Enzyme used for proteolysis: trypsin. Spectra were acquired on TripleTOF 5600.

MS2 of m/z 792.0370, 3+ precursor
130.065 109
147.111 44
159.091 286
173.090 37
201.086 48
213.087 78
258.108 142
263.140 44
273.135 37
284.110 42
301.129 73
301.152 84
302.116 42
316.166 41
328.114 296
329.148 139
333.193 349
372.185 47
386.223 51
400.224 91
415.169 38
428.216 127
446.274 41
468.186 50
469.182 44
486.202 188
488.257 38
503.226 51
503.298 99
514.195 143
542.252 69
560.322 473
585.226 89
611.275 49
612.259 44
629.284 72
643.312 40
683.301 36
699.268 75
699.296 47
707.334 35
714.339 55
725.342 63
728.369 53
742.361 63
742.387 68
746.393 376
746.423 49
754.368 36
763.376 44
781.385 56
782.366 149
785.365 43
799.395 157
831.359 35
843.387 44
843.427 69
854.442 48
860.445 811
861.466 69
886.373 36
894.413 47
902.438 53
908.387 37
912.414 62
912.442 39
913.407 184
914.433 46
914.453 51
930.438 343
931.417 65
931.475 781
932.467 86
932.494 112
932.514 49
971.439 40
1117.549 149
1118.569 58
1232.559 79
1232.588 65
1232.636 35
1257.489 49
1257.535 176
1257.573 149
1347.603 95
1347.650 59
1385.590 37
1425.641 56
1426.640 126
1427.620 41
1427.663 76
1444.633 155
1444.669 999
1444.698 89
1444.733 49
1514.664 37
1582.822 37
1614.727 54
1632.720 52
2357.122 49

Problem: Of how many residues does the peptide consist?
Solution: 22 residues in total.

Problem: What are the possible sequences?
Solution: AEGAVNSLGMPDDWANWGGIWK [99%]

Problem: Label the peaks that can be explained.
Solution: 147.111 -> y(1), 159.091 -> imm(W), 173.090 -> a(2), 201.086 -> b(2), 213.087 -> internal PD, 258.108 -> b(3), 273.135 -> internal NW-CO, 301.129 -> internal NW, 301.152 -> a(4), 316.166 -> y(2)-NH3, 328.114 -> internal PDD, 329.148 -> b(4), 333.193 -> y(2), 372.185 -> internal AVNS, 415.169 -> internal NWGG, 428.216 -> b(5), 446.274 -> y(3), 503.298 -> y(4), 514.195 -> internal PDDW, 542.252 -> b(6), 560.322 -> y(5), 585.226 -> internal PDDWA, 611.275 -> b(7)-H2O, 612.259 -> b(7)-NH3, 629.284 -> b(7), 699.268 -> internal PDDWAN, 725.342 -> b(8)-NH3, 742.361 -> b(8), 746.393 -> y(6), 781.385 -> b(9)-H2O, 782.366 -> b(9)-NH3, 799.395 -> b(9), 843.427 -> y(7)-NH3, 860.445 -> y(7), 902.438 -> a(10), 912.414 -> b(10)-H2O, 913.407 -> b(10)-NH3, 914.453 -> y(8)-NH3, 930.438 -> b(10), 931.475 -> y(8), 1117.549 -> y(9), 1232.588 -> y(10), 1257.535 -> b(13), 1347.603 -> y(11), 1426.640 -> y(12)-H2O, 1427.620 -> y(12)-NH3, 1444.669 -> y(12), 1514.664 -> b(15), 1614.727 -> y(14)-H2O, 1632.720 -> y(14)

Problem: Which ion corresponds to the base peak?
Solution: The m/z 1444.669 peak is y(12), meaning the last 12 residues (PDDWANWGGIWK), charge 1+.

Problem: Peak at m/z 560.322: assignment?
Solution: What appears at m/z 560.322 is y(5), namely the last 5 residues (GGIWK), charge 1+.

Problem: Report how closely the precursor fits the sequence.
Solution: The calculated value is m/z 792.0355, and the resulting error is +1.8 ppm.